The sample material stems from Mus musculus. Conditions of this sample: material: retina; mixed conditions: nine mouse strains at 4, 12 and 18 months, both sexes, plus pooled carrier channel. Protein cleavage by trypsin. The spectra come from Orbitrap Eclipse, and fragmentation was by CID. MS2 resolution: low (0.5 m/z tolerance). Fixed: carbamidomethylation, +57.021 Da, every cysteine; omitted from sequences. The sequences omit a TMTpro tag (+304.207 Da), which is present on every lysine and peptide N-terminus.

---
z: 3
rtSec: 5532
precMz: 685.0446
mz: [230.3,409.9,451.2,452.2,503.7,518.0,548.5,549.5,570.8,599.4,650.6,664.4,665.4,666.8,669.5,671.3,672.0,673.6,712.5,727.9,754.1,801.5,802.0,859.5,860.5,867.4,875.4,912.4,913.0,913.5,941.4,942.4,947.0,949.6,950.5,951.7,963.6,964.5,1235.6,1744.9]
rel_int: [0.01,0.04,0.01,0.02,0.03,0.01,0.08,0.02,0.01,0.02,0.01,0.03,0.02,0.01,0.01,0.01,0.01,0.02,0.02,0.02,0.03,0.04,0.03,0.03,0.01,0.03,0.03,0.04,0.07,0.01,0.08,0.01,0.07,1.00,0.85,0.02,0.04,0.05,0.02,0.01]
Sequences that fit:
1. FFLFCSENRPK, fairly confident
PTMs: only the fixed ones; Chemical formula: C83[13C]14H147N19[15N]4O23S; Calculated mass: 2052.1112 Da; Error: +0.4 ppm; Matched intensity: 9%; Bond coverage: 6 of 10; Protein match: High mobility group protein B2 (Hmgb2, P30681); Position in protein: 102-112
Peak annotations: 548.5 is y2; 409.9 is y4^2; 452.2 is b1; 599.4 is b2; 712.5 is b3; 859.5 is b4; 1235.6 is b7; 549.5 is y2 M+1; 860.5 is b4 M+1